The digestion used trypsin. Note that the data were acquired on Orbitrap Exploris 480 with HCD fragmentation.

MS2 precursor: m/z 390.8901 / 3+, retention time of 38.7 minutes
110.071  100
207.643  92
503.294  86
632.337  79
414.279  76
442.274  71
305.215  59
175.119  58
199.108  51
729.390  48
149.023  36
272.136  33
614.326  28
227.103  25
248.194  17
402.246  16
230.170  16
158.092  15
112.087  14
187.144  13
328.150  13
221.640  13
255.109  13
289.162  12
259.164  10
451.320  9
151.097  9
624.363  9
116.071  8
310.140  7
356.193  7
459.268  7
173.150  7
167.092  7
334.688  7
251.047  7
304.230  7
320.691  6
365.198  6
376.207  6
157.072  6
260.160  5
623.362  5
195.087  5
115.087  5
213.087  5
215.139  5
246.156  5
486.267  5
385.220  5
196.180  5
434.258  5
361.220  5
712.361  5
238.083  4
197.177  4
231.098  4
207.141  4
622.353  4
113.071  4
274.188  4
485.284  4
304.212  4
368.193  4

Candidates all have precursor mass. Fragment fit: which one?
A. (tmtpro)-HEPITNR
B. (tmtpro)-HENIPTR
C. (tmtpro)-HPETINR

C.

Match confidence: near certain, 99%
Ion assignments: 175.12 [y1], 289.16 [y2], 402.25 [y3], 503.29 [y4], 632.34 [y5], 729.39 [y6], 365.20 [y6++], 442.27 [b1], 221.64 [b1++], 334.69 [b3++], 158.09 [y1-NH3], 272.14 [y2-NH3], 485.28 [y4-H2O], 486.27 [y4-NH3], 614.33 [y5-H2O], 712.36 [y6-NH3], 356.19 [y6-H2O++], 376.21 [b4-H2O++], 414.28 [a1], 187.14 [internal-TI-CO], 199.11 [internal-PE-CO], 213.09 [internal-ET-H2O], 215.14 [internal-TI], 227.10 [internal-PE], 231.10 [internal-ET], 310.14 [internal-PET-H2O], 328.15 [internal-PET], 110.07 [imm H], 112.09 [imm R-NH3], 305.22 [tag ion]